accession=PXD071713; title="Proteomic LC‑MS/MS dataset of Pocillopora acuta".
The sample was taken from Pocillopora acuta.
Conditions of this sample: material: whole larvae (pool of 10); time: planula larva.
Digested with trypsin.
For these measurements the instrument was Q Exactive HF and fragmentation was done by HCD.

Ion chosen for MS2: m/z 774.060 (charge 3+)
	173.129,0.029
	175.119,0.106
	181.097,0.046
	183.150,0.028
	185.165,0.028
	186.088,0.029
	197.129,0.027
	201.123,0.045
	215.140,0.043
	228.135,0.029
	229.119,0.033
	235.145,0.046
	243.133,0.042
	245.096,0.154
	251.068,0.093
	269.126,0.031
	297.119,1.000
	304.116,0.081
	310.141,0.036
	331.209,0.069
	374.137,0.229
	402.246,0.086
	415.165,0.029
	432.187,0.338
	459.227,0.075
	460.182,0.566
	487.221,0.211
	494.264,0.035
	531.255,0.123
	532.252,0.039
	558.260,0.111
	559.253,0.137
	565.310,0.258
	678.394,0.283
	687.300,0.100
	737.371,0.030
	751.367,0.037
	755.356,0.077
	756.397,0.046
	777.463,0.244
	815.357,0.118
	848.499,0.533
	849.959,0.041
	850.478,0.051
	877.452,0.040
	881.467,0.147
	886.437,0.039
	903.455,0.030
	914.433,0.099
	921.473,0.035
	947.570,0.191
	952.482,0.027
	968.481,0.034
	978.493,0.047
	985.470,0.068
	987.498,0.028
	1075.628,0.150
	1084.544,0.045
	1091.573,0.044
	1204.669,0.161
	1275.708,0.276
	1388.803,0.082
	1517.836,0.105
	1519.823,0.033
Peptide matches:
#1 [Gln->pyro-Glu]-QGQYVPM[Oxidation]EIAEQVAVIYAGVR - 0.99
Modifications: cyclisation to pyroglutamate on the N-terminus and oxidation on M7 | Theoretical neutral mass: 2319.1569 Da | Matched intensity: 78% | Bond coverage: 16 of 20 | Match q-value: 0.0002 | Protein match: ATP synthase subunit alpha (PMEA_00011103, A0AAU9VMV7) | Location: 473-493 | Order not fixed by the main ion series: Q1-Q3, P6-M7, G19-V20
Ion assignments:
  175.119 y1
  186.088 int GQ
  197.129 int VP
  215.140 int EI-CO
  228.135 int QV
  243.133 int EI
  245.096 int PM[Oxidation]
  269.126 a3
  297.119 b3
  331.209 y3
  374.137 int PM[Oxidation]E
  402.246 y4
  432.187 a4
  460.182 b4
  487.221 int PM[Oxidation]EI
  531.255 a5
  558.260 int PM[Oxidation]EIA
  559.253 b5
  565.310 y5
  678.394 y6
  687.300 int PM[Oxidation]EIAE
  777.463 y7
  848.499 y8
  881.467 y16++
  947.570 y9
  1075.628 y10
  1204.669 y11
  1275.708 y12
  1388.803 y13
  1517.836 y14